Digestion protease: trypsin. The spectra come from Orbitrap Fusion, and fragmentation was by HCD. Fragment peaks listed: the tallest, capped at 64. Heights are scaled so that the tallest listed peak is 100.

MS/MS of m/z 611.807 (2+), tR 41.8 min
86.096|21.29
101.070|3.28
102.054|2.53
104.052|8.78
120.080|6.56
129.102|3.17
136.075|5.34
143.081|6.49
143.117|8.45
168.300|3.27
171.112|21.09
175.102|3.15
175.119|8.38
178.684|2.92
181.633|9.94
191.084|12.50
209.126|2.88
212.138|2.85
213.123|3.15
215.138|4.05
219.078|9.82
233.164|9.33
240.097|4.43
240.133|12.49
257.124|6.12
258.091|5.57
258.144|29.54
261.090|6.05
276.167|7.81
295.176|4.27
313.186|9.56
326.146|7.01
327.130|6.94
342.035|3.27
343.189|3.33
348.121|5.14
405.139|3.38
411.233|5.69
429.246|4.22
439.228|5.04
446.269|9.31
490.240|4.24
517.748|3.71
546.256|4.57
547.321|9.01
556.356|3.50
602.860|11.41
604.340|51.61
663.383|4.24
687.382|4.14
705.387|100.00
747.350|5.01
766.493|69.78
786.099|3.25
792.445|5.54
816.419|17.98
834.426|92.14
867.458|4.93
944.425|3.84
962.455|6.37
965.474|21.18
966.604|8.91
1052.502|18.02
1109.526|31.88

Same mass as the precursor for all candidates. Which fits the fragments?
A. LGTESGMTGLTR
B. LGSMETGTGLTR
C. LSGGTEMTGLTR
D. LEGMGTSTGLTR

Candidate B, LGSMETGTGLTR. b and y ions matched to peaks: 7 for A, 12 for B, 7 for C and 5 for D.

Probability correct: 0.99
Fragment assignments: 175.12 -> y1, 276.17 -> y2, 446.27 -> y4, 547.32 -> y5, 604.34 -> y6, 705.39 -> y7, 834.43 -> y8, 965.47 -> y9, 1052.50 -> y10, 1109.53 -> y11, 171.11 -> b2, 258.14 -> b3, 429.25 -> y4-NH3, 687.38 -> y7-H2O, 816.42 -> y8-H2O, 517.75 -> y10-H2O++, 546.26 -> y11-H2O++, 240.13 -> b3-H2O, 143.12 -> a2, 191.08 -> int SM-CO, 215.14 -> int LT, 219.08 -> int SM, 261.09 -> int ME, 348.12 -> int SME, 86.10 -> L/I immonium, 102.05 -> E immonium, 104.05 -> M immonium